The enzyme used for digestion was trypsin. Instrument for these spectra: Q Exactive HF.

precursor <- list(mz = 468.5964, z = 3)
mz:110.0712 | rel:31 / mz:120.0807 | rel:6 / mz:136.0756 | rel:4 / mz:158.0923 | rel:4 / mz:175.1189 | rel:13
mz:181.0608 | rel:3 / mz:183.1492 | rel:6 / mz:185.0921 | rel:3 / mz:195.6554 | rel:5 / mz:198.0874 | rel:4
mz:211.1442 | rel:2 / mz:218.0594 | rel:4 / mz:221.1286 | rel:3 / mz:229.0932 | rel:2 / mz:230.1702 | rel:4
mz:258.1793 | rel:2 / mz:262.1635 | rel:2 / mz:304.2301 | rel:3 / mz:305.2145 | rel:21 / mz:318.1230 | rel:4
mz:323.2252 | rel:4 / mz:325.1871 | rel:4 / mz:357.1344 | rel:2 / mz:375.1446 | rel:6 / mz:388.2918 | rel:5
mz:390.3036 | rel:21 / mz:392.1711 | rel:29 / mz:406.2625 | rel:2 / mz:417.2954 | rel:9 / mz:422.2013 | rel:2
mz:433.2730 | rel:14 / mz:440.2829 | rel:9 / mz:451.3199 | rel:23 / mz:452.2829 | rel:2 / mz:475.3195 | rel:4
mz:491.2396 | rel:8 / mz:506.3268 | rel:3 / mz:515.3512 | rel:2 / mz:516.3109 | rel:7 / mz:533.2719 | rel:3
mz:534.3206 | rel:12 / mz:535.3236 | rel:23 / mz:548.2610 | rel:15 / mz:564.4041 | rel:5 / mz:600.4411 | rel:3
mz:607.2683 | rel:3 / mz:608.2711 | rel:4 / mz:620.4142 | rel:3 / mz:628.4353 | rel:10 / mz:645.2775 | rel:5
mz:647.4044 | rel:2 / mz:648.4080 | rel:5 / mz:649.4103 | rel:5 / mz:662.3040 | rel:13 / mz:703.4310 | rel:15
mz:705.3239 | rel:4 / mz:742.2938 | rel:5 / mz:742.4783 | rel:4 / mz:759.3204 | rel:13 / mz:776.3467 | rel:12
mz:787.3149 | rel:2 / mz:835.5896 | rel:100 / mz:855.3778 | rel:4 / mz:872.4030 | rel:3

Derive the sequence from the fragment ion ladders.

The precursor at m/z 468.5964 with charge 3+ has a neutral mass of 1402.767 Da.

Series: y; read from: C-terminus; start: water plus a proton (19.018):
y1 175.1189: +156.1011 = R
y3 392.1711: +217.0522 = a gap that may be C(+57.02) + G (this step gives no order)
y4 491.2396: +99.0685 = V
y5 548.2610: +57.0214 = G
y6 662.3040: +114.0430 = N
y7 776.3467: +114.0427 = N
End of the y ladder to MH+: 627.43 = an unread stretch

Take a proton (1.007) as the start and read the b series from the N-terminus:
b2 515.3512: +514.3439 = a gap that may be L/I + P, after taking off the terminal +304.21 (this step gives no order)
b3 628.4353: +113.0841 = L/I
b4 742.4783: +114.0430 = N

That gives [gap 514.3439]LNNGV[gap 217.0522]R; these steps do not settle the rest. Read L as L or I.

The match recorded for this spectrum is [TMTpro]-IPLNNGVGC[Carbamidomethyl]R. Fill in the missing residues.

514.3439: [TMTpro]-IP, 514.344 by calculation
217.0522: GC[Carbamidomethyl], 217.052 by calculation
Peptide mass: 1402.768 Da (calculated).

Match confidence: 99%
Fragment matches:
ion	m/z
y1-NH3	158.0923
y1	175.1189
cleaved tag	305.2145
y2-NH3	318.1230
internal PLN	325.1871
y3-NH3	375.1446
a1	390.3036
y3	392.1711
y4	491.2396
b2	515.3512
y5	548.2610
a3	600.4411
b3	628.4353
y6-NH3	645.2775
y6	662.3040
b4	742.4783
y7-NH3	759.3204
y7	776.3467
y8-NH3	872.4030